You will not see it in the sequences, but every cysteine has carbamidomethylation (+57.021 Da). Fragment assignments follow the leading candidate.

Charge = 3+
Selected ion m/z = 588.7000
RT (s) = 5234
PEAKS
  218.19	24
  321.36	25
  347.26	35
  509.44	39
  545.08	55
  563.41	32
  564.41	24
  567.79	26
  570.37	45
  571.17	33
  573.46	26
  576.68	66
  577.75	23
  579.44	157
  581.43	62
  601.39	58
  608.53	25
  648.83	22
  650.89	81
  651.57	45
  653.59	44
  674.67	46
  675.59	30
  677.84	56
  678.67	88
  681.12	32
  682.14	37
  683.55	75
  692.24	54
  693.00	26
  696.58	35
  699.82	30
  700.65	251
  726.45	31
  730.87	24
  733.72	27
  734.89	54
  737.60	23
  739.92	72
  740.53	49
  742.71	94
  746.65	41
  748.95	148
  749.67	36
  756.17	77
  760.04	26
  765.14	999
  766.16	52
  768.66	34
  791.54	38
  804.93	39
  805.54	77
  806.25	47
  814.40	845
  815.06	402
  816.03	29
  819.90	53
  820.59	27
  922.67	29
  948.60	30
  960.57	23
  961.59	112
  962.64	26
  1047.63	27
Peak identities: 765.14 -> y13(2+), 814.40 -> y14(2+), 700.65 -> y12(2+), 748.95 -> b13(2+), 650.89 -> y11(2+), 581.43 -> y5, 601.39 -> y10(2+), 696.58 -> y6, 347.26 -> b3-H2O, 218.19 -> b2-H2O
Leading candidate: K(+8)VEVVIR(+10)PEDISLIK(+8) (99%)
PTMs: a heavy SILAC label on K1, a heavy SILAC label on R7 and a heavy SILAC label on K15
Calculated mass: 1763.0767 Da
Error: +0.8 ppm
Share of listed intensity explained: 48%
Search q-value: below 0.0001
Protein's organism: Staphylococcus aureus
Measured neutral mass: 1763.078 Da
Order taken from the database: I6-E9, I11-L13, I14-K15

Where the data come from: Material from Staphylococcus aureus subsp. aureus str. Newman was analysed. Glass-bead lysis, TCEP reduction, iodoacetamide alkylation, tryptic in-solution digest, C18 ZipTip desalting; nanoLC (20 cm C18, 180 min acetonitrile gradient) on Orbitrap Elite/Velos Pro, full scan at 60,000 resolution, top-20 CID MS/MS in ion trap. Proteolysis: trypsin. Fragmentation was carried out by CID. MS2 resolution: low (0.5 m/z tolerance).